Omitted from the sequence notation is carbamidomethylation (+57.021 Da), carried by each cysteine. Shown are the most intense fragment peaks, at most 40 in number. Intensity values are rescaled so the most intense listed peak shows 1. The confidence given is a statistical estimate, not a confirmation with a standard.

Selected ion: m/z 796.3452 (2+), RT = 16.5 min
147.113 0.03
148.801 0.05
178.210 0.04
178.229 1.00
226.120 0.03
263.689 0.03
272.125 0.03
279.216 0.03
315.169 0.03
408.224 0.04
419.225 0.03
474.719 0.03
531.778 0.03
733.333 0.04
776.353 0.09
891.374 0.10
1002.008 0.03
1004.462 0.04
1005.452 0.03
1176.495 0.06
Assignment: VGDGSGDLDGNGESNAK [90%]
Modifications: none | Formula: C61H98N20O30 | Mass error: +0.0 ppm | Matched intensity: 20% | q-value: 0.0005 | Measured neutral mass: 1590.676 Da | Order not shown by the fragments: V1-D3, G4-D7, G10-E13, S14-A16
Matched peaks: 147.11 -> y(1)+; 272.13 -> b(3)+; 315.17 -> y(3)-NH3+; 419.23 -> y(4)+; 776.35 -> y(8)+; 891.37 -> y(9)+; 1004.46 -> y(10)+

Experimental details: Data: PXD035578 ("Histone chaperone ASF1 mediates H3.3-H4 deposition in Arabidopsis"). Organism of origin: Arabidopsis thaliana. Sample conditions: strain: Col-0; method: IP-MS, 140 min gradient, Orbitrap. Proteins were digested with trypsin. Acquired with HCD fragmentation.